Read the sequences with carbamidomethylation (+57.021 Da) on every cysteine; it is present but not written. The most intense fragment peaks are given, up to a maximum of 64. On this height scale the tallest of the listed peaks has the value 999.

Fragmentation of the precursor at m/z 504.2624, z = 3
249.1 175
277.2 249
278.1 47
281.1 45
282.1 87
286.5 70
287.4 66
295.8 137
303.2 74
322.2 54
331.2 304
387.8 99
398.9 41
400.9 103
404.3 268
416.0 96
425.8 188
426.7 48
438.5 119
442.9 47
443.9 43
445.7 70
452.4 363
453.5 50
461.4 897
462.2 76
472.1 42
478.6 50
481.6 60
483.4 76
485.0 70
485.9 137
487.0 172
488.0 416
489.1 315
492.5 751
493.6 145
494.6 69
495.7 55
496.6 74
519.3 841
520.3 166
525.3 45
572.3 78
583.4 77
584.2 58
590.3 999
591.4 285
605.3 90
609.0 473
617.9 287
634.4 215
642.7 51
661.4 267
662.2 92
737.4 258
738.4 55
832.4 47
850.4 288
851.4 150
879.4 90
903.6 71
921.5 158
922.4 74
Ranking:
#1 LYTFPDLAADTQR (very high, 99%)
Formula: C68H103N17O22; Monoisotopic mass: 1509.7464 Da; Cleavages seen: 8 of 12; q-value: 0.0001
Peak annotations: b2 (277.2) | y5 2+ (295.8) | y2 (303.2) | y6 2+ (331.2) | y7 2+ (387.8) | y3 (404.3) | b7 2+ (425.8) | b8-H2O 2+ (452.4) | b8 2+ (461.4) | b9-H2O 2+ (488.0) | y4 (519.3) | y4 13C (520.3) | b4 (525.3) | y5-H2O (572.3) | y5 (590.3) | y5 13C (591.4) | b11 2+ or b5-NH3 (605.3) | y11 2+ (617.9) | y6 (661.4) | y6 13C (662.2) | b6 (737.4) | b6 13C (738.4) | b7 (850.4) | b7 13C (851.4) | b8 (921.5) | b8 13C (922.4)

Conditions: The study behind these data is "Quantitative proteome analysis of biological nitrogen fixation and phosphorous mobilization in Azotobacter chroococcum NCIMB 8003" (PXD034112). Sample conditions: organism: Azotobacter chroococcum; strain: NCIMB 8003; material: cells. The proteins underwent trypsin digestion. MS/MS on Orbitrap Fusion, fragmentation by CID. Fragment tolerance: 0.5 m/z.